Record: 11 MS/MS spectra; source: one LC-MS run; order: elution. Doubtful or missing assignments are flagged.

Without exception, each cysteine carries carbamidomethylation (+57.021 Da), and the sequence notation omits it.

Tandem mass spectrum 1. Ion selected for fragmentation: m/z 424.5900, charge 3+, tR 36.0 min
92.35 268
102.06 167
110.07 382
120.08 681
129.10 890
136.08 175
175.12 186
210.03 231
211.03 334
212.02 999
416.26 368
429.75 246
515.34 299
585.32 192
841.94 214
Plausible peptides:
  KNVSSIQVAVAR, probability 90%
PTMs: none | Explained intensity: 15% | Measured neutral mass: 1270.748 Da | Order not fixed by the main ion series: K1-Q7, A9-A11
Assigned peaks: y4 (416.26); y5 (515.34); y1 (175.12)

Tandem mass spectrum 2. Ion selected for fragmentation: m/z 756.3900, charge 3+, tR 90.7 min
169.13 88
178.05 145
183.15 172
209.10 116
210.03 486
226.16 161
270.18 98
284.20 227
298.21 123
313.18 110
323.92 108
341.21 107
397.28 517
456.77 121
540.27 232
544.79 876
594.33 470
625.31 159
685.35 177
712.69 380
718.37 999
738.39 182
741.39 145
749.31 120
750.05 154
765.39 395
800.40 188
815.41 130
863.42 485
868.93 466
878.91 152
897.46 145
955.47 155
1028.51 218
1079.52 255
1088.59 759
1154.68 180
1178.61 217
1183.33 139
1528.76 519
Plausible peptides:
  LPFTAHAPEDVPKCVESQLK selected as M+1, probability 90%
PTMs: only the fixed ones | Explained intensity: 52% | Measured neutral mass: 2266.148 Da (M+1 peak) | Order not fixed by the main ion series: L1-P2, F3-A5, P8-D10, P12-K13, C14-K20
Assigned peaks: y9++ (544.79); y9 (1088.59); y13 (1528.76); y7 (863.42); y10++ (594.33); y15++ (868.93); b10 (1079.52); b10++ (540.27); y18++ (1028.51); b11 (1178.61); y14++ (800.40); b7 (738.39); a2 (183.15); int. PK (226.16); int. PFTAHA (625.31); prec-H2O+++ (750.05); int. AH (209.10)

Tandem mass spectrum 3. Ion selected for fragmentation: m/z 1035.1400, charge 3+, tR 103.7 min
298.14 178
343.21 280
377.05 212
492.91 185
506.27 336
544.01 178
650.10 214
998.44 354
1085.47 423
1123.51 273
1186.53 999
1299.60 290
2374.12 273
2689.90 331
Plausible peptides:
  SVGSFSNQKYEGAGDYLITSGNFSSETEK selected as M+1, probability 30%
  SVGSFSN(deam)QKYEGAGDYLITSGNFSSETEK, probability 25%
  SVGSFSNQ(deam)KYEGAGDYLITSGNFSSETEK, probability 5%
A deamidated peptide is hard to tell from a heavier isotope of the unmodified one.
Measured neutral mass: 3102.398 Da (M+1 peak)
Assigned peaks for the first candidate: y11 (1186.53); y10 (1085.47); y9 (998.44); y12 (1299.60)

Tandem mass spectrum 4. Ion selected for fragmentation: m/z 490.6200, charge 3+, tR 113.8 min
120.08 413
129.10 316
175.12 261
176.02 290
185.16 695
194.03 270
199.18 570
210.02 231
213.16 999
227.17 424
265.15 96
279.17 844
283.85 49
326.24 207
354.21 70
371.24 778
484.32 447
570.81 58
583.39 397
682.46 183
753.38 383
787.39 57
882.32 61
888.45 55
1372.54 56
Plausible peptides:
  EKLTWEVVIPVR selected as M+1, probability 90%
PTMs: none | Explained intensity: 27% | Measured neutral mass: 1468.838 Da (M+1 peak) | Order not fixed by the main ion series: E1-E6, P10-V11
Assigned peaks: y3 (371.24); y4 (484.32); y5 (583.39); y1 (175.12); y6 (682.46); y3-NH3 (354.21); b6 (787.39)

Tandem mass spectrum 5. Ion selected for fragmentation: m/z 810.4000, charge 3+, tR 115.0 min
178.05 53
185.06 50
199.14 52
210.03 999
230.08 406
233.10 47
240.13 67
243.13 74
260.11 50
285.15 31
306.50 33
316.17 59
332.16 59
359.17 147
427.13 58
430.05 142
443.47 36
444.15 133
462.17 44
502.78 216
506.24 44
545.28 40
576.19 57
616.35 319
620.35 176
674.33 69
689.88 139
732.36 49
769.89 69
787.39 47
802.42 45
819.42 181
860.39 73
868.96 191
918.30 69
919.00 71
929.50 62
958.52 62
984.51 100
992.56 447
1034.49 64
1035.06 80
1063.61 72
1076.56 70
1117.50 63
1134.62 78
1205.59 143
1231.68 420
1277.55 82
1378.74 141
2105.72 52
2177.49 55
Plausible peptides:
  DNMTMVVVCFPAAPEVNIHRK selected as M+1, probability 99%
PTMs: only the fixed ones | Explained intensity: 52% | Measured neutral mass: 2428.178 Da (M+1 peak) | Order not fixed by the main ion series: D1-N2, M3-T4, M5-V6, P14-K21
Assigned peaks: y8 (992.56); y11 (1231.68); b2 (230.08); y11++ (616.35); y15++ (868.96); y14++ (819.42); int. VVC (359.17); y12 (1378.74); y12++ (689.88); b4-H2O (444.15); b11-NH3 (1277.55); y10 (1134.62); y9 (1063.61); y13++ (769.89); int. PAA (240.13); int. TMV (332.16); int. FPA (316.17); b5-NH3 (576.19); int. VV (199.14); int. VC (260.11); int. MT (233.10); b4 (462.17); int. VVCF (506.24)

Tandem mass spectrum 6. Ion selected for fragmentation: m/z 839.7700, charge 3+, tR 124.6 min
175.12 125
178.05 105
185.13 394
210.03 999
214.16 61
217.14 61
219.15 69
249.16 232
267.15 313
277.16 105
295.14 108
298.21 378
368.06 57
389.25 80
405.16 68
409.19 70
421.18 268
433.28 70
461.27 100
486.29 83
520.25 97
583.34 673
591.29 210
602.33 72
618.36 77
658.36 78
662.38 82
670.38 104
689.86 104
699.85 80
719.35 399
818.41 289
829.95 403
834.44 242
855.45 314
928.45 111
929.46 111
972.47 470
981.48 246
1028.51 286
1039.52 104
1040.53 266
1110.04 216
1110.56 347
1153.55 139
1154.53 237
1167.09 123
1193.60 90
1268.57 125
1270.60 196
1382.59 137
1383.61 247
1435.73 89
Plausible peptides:
  ALLYLSGAESLKNWDGQSPPIEK selected as M+1, probability 90%
PTMs: none | Explained intensity: 29% | Measured neutral mass: 2516.288 Da (M+1 peak) | Order not fixed by the main ion series: A1-L2, L5-S6, G7-L11, N13-D15, G16-Q17, P20-K23
Assigned peaks: y5 (583.34); b2 (185.13); b3 (298.21); y8 (855.45); y19++ (1028.51); y20++ (1110.04); y11 (1270.60); y17++ (928.45); y6 (670.38); b4 (461.27); y4 (486.29); y12++ (699.85); a4 (433.28)

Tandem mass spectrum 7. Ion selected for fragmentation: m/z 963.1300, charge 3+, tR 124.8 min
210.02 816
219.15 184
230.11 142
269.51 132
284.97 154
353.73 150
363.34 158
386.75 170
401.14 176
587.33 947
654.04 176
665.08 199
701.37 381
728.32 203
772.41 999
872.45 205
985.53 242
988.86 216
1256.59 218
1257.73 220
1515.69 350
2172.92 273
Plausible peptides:
  NKSPELDAMLSSVGGGN(deam)DENVANPMLAR, probability 45%
  NKSPELDAMLSSVGGGNDENVANPMLAR selected as M+1, probability 10%
A deamidated peptide is hard to tell from a heavier isotope of the unmodified one.
Measured neutral mass: 2886.368 Da
Assigned peaks for the first candidate: y7 (772.41); y5 (587.33); y6 (701.37); y15 (1515.69); y9 (985.53); b12-NH3 (1256.59)

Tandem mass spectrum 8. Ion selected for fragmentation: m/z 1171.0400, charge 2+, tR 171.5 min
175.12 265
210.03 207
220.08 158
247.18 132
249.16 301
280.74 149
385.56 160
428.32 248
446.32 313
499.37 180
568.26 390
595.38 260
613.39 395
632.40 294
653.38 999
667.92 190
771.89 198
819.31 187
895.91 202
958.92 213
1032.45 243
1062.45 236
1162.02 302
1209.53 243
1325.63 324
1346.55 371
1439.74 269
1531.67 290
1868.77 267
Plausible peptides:
  YLFGAGSIANHFFTMDFMDR selected as M+1, probability 90%
PTMs: none | Explained intensity: 36% | Measured neutral mass: 2340.065 Da (M+1 peak) | Order not fixed by the main ion series: Y1-L2, G4-I8, A9-N10, F13-D16, F17-D19
Assigned peaks: y4 (568.26); y10 (1346.55); prec-NH3++ (1162.02); a2 (249.16); y12 (1531.67); y1 (175.12); y18++ (1032.45); y9 (1209.53); y8 (1062.45); y17++ (958.92)

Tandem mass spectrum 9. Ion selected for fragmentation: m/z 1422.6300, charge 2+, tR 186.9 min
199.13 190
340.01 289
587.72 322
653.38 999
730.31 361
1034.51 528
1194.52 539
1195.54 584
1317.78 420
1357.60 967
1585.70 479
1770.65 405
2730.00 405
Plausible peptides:
  SSYYWLCNALDIYCPVQWEYGR selected as M+1, probability 40%
  SSYYWLCN(deam)ALDIYCPVQWEYGR, probability 20%
A deamidated peptide is hard to tell from a heavier isotope of the unmodified one.
Measured neutral mass: 2843.245 Da (M+1 peak)
Assigned peaks for the first candidate: y10 (1357.60); y9 (1194.52); y8 (1034.51); y12 (1585.70)

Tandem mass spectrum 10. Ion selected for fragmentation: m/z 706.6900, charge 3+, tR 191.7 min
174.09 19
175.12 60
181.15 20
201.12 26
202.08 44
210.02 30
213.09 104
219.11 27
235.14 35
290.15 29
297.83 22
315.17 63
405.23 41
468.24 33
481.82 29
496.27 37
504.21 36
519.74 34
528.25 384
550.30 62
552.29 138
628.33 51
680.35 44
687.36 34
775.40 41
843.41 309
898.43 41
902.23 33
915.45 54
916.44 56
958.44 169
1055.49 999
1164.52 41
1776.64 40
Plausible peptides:
  NSLLEAFASLP(ox)DYQFVMR selected as M+1, probability 75%
Measured neutral mass: 2117.048 Da (M+1 peak)
Assigned peaks: y6 (843.41); y7 (958.44); y4 (552.29); b3 (315.17); y1 (175.12); b9-NH3 (916.44); b9-H2O (915.45); b6 (628.33); y5 (680.35); b2 (202.08); y3 (405.23); b7 (775.40); int. AFA (290.15); a2 (174.09)

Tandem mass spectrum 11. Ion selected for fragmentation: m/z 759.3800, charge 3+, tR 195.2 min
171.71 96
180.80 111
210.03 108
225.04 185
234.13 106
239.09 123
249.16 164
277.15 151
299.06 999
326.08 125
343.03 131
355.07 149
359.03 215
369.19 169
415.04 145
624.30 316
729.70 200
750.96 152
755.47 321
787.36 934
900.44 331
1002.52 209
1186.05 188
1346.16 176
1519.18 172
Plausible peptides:
  YLAIGQLDGAIEMLYSENFK selected as M+1, probability 90%
PTMs: none | Explained intensity: 35% | Measured neutral mass: 2275.118 Da (M+1 peak) | Order not fixed by the main ion series: Y1-L2, A3-A10, I11-M13, S16-K20
Assigned peaks: y6 (787.36); y7 (900.44); y5 (624.30); b10 (1002.52); a2 (249.16); b2 (277.15)

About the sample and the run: Sample: Caenorhabditis elegans. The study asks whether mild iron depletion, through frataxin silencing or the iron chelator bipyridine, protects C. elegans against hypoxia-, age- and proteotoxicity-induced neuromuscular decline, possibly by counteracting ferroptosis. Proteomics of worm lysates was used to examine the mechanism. Experimental condition: material: whole worms; extract: tryptic digest of worm lysate. enzyme=trypsin. Analysis was carried out on Q Exactive.